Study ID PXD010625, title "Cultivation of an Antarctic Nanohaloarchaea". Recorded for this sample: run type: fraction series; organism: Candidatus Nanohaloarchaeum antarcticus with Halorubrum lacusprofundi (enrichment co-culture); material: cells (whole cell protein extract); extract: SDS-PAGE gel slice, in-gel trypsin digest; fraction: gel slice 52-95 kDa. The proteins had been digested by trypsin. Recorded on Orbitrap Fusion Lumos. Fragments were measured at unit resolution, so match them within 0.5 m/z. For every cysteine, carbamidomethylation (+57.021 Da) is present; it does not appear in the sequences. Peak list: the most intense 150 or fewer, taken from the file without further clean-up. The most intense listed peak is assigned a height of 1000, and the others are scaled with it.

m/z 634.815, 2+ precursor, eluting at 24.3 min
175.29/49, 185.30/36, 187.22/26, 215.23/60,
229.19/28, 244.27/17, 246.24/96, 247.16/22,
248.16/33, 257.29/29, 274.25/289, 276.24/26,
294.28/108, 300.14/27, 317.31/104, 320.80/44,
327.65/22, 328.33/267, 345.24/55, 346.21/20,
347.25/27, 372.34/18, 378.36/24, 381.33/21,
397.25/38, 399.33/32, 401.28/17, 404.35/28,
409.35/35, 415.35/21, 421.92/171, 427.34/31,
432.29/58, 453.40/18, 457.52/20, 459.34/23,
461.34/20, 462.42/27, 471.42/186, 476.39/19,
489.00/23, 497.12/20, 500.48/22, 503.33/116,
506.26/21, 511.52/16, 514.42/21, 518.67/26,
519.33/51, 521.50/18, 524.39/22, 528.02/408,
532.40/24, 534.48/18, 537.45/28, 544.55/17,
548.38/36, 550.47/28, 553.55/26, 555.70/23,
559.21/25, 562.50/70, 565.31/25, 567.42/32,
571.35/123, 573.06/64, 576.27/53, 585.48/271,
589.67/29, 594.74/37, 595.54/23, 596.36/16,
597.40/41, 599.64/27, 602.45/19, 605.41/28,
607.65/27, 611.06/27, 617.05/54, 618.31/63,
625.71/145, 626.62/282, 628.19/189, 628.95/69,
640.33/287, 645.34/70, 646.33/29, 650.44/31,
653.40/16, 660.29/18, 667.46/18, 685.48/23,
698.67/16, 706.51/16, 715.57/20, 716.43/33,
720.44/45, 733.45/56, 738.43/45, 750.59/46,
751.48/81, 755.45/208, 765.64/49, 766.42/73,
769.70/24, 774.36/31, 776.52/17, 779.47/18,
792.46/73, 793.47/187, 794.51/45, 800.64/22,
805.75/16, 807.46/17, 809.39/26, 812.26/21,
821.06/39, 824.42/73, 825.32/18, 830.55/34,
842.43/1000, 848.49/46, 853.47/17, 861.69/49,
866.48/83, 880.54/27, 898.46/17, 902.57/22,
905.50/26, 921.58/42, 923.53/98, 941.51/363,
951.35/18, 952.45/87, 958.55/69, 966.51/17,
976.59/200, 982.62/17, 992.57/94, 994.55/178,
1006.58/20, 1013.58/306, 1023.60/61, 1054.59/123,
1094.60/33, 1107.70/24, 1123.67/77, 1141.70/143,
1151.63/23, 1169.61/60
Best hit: VDLVSDHADAAR
Estimated confidence: almost certain
Formula: C52H85N17O20 | Theoretical neutral mass: 1267.6157 Da | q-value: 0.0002 | Observed mass: 1267.615 Da | Order not fixed by the main ion series: none
Peak identities: 187.22 a2, 215.23 b2, 229.19 y2-NH3, 246.24 y2, 317.31 y3, 328.33 b3, 399.33 a4, 409.35 b4-H2O, 421.92 y8²⁺, 427.34 b4, 432.29 y4, 471.42 y9²⁺, 503.33 y5, 514.42 b5, 528.02 y10²⁺, 585.48 y11²⁺, 625.71 parent-H2O²⁺, 640.33 y6, 755.45 y7, 766.42 b7, 824.42 y8-H2O, 842.43 y8, 923.53 y9-H2O, 941.51 y9, 952.45 b9, 1023.60 b10, 1054.59 y10, 1094.60 b11, 1151.63 y11-H2O, 1169.61 y11